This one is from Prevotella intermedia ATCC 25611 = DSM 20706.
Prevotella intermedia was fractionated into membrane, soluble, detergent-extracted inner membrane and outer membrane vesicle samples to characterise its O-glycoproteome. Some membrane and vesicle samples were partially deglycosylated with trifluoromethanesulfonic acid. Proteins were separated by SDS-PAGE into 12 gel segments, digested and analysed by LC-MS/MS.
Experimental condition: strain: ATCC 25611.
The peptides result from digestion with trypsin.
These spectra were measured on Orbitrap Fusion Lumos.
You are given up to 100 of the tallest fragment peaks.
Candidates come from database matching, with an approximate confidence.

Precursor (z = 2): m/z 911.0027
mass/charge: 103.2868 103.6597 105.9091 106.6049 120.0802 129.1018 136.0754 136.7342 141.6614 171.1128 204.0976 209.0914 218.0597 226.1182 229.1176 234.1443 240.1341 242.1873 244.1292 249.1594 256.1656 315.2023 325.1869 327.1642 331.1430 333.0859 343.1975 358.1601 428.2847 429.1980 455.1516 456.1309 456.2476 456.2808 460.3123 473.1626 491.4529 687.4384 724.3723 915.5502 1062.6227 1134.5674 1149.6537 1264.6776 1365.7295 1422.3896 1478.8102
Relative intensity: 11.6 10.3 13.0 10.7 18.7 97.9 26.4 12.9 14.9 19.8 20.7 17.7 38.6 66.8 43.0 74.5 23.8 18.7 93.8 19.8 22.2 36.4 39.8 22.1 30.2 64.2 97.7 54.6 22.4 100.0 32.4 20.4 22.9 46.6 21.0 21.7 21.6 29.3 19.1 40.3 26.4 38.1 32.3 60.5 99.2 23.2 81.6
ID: DKVLTN(+0.98)SFLDLNLISK 99%
Calculated mass: 1819.9931 Da
Precursor mass error: -1.3 ppm
Matched intensity: 61%
Cleavages seen: 10 of 15
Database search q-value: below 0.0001
Order taken from the database: D1-K2, L9-D10, L11-N12, S15-K16
Peak identities: 1365.7295 = y12 | 129.1018 = y1-H2O | 343.1975 = b3 | 244.1292 = b2 | 1478.8102 = y13 | 234.1443 = y2 | 226.1182 = b2-H2O | 1264.6776 = y11 | 456.2808 = b4 | 229.1176 = internal LD | 915.5502 = y8 | 325.1869 = b3-H2O | 1134.5674 = b10 | 315.2023 = a3 | 1149.6537 = y10 | 687.4384 = y6 | 1062.6227 = y9 | 456.2476 = internal LDLN | 428.2847 = a4 | 460.3123 = y4 | 120.0802 = Imm-F